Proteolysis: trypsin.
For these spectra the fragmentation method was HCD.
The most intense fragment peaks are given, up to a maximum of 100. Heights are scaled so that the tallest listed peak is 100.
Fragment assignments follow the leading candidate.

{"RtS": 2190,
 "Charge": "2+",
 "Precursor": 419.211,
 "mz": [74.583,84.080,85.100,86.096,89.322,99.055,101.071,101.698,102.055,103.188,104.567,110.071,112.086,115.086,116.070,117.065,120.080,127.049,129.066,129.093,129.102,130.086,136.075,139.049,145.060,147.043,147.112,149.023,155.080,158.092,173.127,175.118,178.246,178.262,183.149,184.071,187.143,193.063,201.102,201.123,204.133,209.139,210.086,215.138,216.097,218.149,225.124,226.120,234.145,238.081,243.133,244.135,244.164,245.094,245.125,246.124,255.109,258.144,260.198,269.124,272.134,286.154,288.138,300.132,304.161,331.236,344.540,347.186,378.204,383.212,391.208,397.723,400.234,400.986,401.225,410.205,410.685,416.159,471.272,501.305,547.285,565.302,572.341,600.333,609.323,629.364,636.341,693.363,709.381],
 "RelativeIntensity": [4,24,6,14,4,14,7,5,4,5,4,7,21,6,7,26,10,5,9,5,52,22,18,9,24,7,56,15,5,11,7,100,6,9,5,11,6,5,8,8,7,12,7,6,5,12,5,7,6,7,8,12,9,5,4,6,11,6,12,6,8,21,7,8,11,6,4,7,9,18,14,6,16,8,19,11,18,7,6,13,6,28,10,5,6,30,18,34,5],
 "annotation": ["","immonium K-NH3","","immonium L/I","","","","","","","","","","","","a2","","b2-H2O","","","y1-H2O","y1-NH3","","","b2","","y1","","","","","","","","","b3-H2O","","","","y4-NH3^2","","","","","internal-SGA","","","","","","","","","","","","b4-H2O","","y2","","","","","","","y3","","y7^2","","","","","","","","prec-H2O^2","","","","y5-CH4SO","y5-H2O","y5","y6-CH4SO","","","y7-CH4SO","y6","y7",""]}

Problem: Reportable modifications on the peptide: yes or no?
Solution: Yes. Modification(s): oxidation on M5.

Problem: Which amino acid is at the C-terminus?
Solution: Lysine, K.

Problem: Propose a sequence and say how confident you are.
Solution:
  GSGAM(ox)SAIK 99%

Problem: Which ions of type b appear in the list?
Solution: b2.